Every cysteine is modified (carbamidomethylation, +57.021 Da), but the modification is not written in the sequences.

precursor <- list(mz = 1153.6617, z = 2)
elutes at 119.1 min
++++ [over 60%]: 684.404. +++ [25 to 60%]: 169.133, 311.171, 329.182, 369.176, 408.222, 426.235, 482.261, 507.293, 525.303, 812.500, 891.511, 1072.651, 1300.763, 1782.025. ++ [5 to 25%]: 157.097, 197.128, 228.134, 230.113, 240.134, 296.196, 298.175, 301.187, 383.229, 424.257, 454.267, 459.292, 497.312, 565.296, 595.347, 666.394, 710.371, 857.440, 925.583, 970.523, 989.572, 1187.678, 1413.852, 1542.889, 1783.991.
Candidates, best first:
* VGATPVPAAEILDFIKPQLQAK	firm, 99%
PTMs: none
Elemental formula: C107H176N26O30
Monoisotopic mass: 2305.3046 Da
Mass error: +1.9 ppm
Share of listed intensity explained: 86%
Backbone bonds with an ion: 14 of 21
Protein match: Lipoprotein (HCBAA847_2157, A0AAI8QI34)
Species: Helicobacter cinaedi
Neutral mass: 2305.309 Da
Stretches of unproven order: V1-G2, P7-A9, P17-Q18, L19-K22
Fragment matches: 684.404 [y6] | 1782.025 [y16] | 891.511 [y16^2] | 812.500 [y7] | 329.182 [b4] | 507.293 [b6-H2O] | 369.176 [int PAAE] | 169.133 [int PV-CO] | 1300.763 [y11] | 525.303 [b6] | 426.235 [b5] | 1072.651 [y9] | 311.171 [b4-H2O] | 482.261 [int PAAEI] | 408.222 [b5-H2O] | 1187.678 [y10] | 197.128 [int PV] | 228.134 [b3] | 595.347 [int PAAEIL] | 240.134 [int PAA] | 925.583 [y8] | 989.572 [y18^2] | 157.097 [b2] | 497.312 [a6] | 1413.852 [y12] | 1542.889 [y13] | 459.292 [y4] | 230.113 [int GAT] | 301.187 [a4] | 298.175 [int TPV] | 565.296 [int PVPAAE]

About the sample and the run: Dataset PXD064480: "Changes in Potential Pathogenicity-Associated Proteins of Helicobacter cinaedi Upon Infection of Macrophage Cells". The biological source of the sample is Helicobacter cinaedi CCUG 18818 = ATCC BAA-847. Recorded for this sample: strain: ATCC BAA-847. enzyme=trypsin. MS used: Q Exactive HF.